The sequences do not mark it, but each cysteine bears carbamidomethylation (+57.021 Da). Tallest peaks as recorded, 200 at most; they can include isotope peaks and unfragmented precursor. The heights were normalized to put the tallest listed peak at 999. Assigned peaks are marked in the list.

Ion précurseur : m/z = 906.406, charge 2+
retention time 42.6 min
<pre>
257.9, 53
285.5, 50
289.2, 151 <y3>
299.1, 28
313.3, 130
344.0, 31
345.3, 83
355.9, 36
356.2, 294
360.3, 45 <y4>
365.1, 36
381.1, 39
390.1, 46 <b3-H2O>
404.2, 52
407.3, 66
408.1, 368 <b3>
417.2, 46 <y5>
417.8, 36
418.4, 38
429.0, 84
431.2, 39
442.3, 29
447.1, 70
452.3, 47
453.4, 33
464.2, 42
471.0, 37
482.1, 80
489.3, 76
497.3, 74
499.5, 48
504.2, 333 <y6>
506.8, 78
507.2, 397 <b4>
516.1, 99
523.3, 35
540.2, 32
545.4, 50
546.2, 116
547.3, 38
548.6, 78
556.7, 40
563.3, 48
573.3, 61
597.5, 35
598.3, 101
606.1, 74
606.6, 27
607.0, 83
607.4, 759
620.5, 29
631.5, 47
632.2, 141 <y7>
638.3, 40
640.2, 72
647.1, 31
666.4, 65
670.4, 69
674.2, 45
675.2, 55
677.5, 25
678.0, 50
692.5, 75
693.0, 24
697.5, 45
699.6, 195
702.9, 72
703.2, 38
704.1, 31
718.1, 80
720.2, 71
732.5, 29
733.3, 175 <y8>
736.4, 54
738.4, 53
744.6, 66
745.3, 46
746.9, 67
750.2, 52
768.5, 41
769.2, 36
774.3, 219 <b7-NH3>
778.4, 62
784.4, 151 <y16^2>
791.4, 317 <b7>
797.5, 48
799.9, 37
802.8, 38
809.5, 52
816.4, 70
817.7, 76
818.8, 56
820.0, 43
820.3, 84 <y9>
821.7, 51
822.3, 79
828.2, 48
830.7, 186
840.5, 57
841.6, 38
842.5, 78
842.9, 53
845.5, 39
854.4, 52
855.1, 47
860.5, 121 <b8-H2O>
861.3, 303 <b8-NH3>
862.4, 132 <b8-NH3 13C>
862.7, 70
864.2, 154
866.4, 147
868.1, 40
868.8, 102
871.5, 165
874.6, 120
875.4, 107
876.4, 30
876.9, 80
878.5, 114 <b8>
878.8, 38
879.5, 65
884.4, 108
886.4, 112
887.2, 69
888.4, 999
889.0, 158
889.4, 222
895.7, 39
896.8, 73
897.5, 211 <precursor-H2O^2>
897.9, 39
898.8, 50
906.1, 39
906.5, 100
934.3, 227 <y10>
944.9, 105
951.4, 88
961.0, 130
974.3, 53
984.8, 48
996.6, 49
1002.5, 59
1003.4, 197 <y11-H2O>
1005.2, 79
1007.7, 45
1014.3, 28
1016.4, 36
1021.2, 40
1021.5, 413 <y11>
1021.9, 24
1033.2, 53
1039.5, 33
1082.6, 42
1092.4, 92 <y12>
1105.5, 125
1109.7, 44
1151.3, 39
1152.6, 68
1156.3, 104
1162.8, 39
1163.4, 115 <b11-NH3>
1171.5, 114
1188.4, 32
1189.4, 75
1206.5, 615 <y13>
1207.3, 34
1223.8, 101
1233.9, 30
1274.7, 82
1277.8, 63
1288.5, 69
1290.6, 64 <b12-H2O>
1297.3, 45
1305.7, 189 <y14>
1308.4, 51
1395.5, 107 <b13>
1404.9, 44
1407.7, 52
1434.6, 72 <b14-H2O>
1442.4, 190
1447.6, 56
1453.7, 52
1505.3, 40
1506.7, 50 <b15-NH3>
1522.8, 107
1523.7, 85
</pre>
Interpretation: DEYVVNASNSTQSGAGGR
Confidence in the match: 0.99
Molecular formula: C72H114N24O31 | Bonds covered: 14 of 17 | Order taken from the database: D1-E2, G16-R18

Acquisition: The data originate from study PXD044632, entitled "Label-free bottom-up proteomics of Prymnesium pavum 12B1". The sample analysed here came from Prymnesium parvum. The proteins were cleaved with trypsin. Acquired on Orbitrap Fusion with CID. Fragment masses are of low resolution, good to about 0.5 m/z.